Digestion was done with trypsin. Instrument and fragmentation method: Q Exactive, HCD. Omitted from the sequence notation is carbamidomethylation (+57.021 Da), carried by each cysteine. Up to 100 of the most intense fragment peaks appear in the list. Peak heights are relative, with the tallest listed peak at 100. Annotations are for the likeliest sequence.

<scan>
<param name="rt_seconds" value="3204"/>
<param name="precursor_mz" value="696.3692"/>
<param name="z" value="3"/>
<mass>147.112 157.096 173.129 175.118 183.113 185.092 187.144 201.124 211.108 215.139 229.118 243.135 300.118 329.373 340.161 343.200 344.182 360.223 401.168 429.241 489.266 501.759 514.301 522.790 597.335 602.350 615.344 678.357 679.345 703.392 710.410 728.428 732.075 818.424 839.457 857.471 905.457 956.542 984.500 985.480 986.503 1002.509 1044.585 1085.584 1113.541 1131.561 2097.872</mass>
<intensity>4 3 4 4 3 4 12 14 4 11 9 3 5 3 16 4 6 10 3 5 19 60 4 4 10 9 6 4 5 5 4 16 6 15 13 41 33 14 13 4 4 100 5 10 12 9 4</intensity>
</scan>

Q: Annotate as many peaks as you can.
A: 147.112 -> y(1)+, 157.096 -> int. PS-CO, 185.092 -> int. PS, 187.144 -> int. TI-CO, 201.124 -> int. EV-CO, 211.108 -> int. EV-H2O, 215.139 -> int. TI, 229.118 -> int. EV, 243.135 -> int. LE, 300.118 -> int. PSD, 343.200 -> y(3)-NH3+, 344.182 -> int. TLE, 360.223 -> y(3)+, 401.168 -> int. PSDT, 429.241 -> b(7)++, 489.266 -> y(4)+, 501.759 -> y(9)++, 514.301 -> b(4)+, 597.335 -> b(5)-H2O+, 602.350 -> y(5)+, 615.344 -> b(5)+, 703.392 -> y(6)+, 710.410 -> b(6)-H2O+, 728.428 -> b(6)+, 818.424 -> y(7)+, 839.457 -> b(7)-H2O+, 857.471 -> b(7)+, 905.457 -> y(8)+, 956.542 -> b(8)+, 984.500 -> y(9)-H2O+, 985.480 -> y(9)-NH3+, 1002.509 -> y(9)+, 1085.584 -> b(9)+, 1113.541 -> y(10)-H2O+, 1131.561 -> y(10)+

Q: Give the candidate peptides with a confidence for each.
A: GK[GG]TITLEVEPSDTIENVK (prob. 0.99)

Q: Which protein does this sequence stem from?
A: Ubiquitin-ribosomal protein eS31 fusion protein (Rps27a, P62983), residues 10 to 27 (other genes whose proteins hold it: 6).

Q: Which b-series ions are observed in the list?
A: b4, b5, b6, b7, b8 and b9.